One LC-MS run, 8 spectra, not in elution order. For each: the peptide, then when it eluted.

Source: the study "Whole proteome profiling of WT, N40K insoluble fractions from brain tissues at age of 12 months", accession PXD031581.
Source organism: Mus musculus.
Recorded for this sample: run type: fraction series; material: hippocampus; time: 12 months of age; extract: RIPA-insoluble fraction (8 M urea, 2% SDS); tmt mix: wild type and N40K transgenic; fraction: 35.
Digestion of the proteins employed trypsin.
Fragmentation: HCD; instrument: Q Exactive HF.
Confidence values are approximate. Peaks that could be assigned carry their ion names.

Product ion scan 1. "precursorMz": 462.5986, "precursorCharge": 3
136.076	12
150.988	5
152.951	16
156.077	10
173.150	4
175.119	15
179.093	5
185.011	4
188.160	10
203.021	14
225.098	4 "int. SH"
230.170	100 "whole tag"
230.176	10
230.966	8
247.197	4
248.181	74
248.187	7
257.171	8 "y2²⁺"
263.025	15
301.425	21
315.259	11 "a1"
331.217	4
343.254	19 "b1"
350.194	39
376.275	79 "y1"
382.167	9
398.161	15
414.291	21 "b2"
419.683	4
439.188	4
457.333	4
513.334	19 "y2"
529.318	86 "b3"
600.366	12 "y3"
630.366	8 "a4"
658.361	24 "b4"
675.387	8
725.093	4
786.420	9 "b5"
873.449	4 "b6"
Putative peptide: (tmt)-LADEQSHK(tmt), 0.99
Elution time: 21.4 minutes

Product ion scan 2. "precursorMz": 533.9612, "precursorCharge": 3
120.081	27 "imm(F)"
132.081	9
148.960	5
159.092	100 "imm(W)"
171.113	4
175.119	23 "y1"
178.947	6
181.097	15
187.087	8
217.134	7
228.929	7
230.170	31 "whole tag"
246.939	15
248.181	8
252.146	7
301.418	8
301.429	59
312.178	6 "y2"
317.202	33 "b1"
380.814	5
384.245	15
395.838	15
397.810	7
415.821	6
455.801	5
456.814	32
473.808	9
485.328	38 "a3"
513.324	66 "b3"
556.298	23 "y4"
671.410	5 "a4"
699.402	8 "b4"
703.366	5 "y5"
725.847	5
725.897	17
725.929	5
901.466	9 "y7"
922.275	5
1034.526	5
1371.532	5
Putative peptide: (tmt)-SPVWPTFPFHR, 0.99
Elution time: 81.4 minutes

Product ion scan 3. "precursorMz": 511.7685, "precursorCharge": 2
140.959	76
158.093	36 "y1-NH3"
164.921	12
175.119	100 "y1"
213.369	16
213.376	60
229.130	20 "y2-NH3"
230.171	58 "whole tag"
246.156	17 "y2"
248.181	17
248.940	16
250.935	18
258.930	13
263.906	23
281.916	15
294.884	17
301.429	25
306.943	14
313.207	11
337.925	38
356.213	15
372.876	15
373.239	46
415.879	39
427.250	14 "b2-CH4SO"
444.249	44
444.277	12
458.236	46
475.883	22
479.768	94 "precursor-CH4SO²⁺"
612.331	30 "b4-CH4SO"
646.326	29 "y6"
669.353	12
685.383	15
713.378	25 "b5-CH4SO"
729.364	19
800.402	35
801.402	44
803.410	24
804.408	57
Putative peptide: (tmt)-M(ox)NQGTAR, 0.98
Elution time: 14.5 minutes

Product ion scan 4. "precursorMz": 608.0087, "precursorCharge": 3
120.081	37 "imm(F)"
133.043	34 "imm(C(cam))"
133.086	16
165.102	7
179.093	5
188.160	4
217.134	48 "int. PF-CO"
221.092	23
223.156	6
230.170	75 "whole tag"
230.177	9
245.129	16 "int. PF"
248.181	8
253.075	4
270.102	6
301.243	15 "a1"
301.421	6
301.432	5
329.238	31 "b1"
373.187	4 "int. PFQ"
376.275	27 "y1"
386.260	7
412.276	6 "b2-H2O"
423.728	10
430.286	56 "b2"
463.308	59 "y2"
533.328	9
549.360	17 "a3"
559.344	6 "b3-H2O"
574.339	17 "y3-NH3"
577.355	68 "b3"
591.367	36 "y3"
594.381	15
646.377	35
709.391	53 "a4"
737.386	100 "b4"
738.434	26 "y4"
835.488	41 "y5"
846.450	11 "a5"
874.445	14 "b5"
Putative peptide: (tmt)-VTFC(cam)HLPFQSK(tmt), 0.99
Elution time: 67.9 minutes

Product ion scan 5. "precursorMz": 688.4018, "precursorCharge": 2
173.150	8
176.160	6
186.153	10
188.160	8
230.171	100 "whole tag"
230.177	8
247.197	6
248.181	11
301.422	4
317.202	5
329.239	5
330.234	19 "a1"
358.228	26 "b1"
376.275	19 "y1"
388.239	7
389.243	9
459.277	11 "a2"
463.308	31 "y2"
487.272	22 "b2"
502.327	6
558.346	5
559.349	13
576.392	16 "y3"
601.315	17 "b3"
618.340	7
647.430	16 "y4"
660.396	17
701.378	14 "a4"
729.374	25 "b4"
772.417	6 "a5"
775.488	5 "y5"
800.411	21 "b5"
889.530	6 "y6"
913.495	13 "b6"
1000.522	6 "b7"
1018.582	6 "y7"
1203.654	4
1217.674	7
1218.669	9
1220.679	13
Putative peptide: (tmt)-QENQALSK(tmt), 0.99
Elution time: 25.2 minutes

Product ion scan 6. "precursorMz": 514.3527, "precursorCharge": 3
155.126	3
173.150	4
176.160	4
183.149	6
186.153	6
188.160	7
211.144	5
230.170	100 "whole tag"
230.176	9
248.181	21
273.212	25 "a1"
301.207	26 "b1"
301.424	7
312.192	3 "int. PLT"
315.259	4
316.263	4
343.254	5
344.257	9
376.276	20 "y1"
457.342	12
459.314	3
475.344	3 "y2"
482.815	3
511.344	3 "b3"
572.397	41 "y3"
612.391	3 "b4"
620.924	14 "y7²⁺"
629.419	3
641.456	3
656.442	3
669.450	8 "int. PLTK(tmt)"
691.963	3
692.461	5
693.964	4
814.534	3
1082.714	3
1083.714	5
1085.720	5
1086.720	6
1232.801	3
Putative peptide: (tmt)-APLTK(tmt)PVK(tmt), 0.99
Elution time: 39.9 minutes

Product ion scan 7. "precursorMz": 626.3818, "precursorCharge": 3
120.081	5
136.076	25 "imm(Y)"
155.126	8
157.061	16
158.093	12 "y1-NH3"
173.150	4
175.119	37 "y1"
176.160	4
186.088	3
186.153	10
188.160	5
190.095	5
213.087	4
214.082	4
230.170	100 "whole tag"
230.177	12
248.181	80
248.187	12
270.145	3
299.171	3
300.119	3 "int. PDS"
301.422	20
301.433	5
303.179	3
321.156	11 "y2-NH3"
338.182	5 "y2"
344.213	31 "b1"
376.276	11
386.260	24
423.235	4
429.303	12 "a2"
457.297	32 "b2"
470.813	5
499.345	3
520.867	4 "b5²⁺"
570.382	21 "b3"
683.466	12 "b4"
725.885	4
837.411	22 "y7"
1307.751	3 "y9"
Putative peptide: (tmt)-NLILK(tmt)PDSSLYR, 0.99
Elution time: 60.3 minutes

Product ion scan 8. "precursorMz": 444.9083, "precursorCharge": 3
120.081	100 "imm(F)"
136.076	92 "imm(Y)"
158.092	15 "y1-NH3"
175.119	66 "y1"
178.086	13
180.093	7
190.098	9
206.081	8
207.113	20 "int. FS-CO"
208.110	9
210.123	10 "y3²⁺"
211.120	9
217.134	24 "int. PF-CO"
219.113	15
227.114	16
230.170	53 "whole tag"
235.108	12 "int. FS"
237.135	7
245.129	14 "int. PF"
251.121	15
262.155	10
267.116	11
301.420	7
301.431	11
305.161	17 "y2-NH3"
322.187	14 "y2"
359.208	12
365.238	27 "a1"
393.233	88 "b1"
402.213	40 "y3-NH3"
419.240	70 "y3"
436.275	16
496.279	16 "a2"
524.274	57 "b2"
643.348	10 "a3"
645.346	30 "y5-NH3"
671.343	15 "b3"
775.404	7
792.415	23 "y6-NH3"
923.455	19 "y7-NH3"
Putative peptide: (tmt)-YMFSRPFR, 0.99
Elution time: 44.8 minutes